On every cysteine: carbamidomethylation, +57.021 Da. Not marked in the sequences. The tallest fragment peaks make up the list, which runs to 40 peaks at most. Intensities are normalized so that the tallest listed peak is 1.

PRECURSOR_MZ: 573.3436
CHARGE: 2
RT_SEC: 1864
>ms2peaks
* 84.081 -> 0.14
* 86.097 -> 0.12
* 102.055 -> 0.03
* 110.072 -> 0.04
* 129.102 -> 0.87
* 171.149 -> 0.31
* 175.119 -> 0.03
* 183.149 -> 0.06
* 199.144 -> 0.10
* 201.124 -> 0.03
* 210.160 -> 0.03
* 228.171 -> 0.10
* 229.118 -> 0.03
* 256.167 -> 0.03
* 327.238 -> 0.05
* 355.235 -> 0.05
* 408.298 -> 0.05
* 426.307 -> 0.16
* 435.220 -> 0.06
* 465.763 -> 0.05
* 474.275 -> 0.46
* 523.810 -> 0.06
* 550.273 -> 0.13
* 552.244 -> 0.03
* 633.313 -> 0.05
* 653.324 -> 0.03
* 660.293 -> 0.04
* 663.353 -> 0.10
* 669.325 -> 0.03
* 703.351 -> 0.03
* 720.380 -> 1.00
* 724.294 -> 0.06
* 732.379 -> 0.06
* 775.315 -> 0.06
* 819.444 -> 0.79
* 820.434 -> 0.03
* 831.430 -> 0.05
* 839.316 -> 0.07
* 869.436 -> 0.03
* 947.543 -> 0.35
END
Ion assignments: 720.380 [y7+], 819.444 [y8+], 474.275 [y9++], 947.543 [y9+], 171.149 [a2+], 426.307 [b4+], 84.081 [imm. K-NH3], 550.273 [y5+], 86.097 [imm. L/I], 228.171 [internal-VK], 663.353 [y6+], 199.144 [b2+], 523.810 [y10++], 327.238 [b3+], 408.298 [b4-H2O+], 465.763 [y9-NH3++], 175.119 [y1+], 703.351 [y7-NH3+]
Hits:
  VVKVGINGFGR	secure
Mods: none
Molecular formula: C52H88N16O13
Error: +0.8 ppm
Share of listed intensity explained: 70%
Bonds covered: 7 of 10
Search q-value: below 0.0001
Protein: Glyceraldehyde-3-phosphate dehydrogenase (GPD, Q8WZN0)
Protein positions: 2-12
Precursor neutral mass: 1144.673 Da
Stretches of unproven order: N7-G10

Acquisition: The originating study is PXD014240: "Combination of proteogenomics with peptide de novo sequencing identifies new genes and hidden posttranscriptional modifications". Organism(s): Sordaria macrospora. Conditions of this sample: strain: R19027 (wild type); genotype: wild type; genome: PRJNA391581; material: mycelium; time: 7 days; medium: BMM liquid medium; method: trypsin digestion, pH 8. Enzymatic digestion was performed using trypsin.